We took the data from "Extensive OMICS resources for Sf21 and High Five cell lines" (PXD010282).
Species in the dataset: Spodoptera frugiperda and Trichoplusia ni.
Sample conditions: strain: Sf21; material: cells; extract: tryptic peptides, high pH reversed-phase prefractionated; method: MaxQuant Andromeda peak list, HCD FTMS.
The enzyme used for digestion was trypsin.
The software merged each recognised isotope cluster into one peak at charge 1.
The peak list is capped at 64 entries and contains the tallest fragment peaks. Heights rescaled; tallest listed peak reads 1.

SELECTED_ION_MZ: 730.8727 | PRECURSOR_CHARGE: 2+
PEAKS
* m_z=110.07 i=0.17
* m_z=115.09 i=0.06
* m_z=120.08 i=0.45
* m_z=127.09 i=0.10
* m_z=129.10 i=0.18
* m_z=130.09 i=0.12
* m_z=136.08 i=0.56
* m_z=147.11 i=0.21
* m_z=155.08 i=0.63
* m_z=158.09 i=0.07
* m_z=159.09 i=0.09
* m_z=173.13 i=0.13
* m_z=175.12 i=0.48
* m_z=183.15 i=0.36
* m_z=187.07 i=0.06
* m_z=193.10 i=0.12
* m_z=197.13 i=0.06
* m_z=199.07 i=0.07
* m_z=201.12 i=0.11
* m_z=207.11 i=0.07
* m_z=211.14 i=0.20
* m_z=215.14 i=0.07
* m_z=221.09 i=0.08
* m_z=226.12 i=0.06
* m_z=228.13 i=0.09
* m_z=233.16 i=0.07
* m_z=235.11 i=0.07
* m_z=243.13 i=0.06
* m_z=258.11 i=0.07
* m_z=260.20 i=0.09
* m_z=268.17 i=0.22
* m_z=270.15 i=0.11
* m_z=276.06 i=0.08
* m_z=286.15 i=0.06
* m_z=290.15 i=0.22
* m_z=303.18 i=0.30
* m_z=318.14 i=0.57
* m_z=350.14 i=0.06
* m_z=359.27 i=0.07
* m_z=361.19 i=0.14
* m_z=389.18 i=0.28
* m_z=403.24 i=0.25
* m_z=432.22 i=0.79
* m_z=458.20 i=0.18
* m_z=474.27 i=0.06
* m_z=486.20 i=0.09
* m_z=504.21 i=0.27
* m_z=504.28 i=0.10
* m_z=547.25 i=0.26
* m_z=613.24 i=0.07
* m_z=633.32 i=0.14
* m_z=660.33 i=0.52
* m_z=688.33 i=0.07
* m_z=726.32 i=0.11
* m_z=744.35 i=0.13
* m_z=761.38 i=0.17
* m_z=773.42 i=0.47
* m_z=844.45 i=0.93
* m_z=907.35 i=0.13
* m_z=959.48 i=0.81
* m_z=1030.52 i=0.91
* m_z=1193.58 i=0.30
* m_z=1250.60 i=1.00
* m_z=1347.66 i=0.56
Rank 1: LPGYADALLDEGAR
Match confidence: 99%
Alternatives: none close
Explained intensity: 73%; Backbone bonds with an ion: 12 of 13; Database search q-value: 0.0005; Observed mass: 1459.731 Da; Order taken from the database: G12-A13
Peak annotations: int(PG-CO) at 127.09, immonium Y at 136.08, int(PG) at 155.08, y1-NH3 at 158.09, y1 at 175.12, a2 at 183.15, int(AD) at 187.07, int(GY-CO) at 193.10, int(YA-CO) at 207.11, b2 at 211.14, int(GY) at 221.09, int(YA) at 235.11, int(ADA) at 258.11, b3 at 268.17, y3-NH3 at 286.15, y3 at 303.18, int(PGY) at 318.14, int(YAD) at 350.14, int(PGYA) at 389.18, y4 at 432.22, int(PGYAD) at 504.21, y5 at 547.25, y6 at 660.33, b7 at 688.33, y7 at 773.42, y8 at 844.45, y9 at 959.48, y10 at 1030.52, y11 at 1193.58, y12 at 1250.60, y13 at 1347.66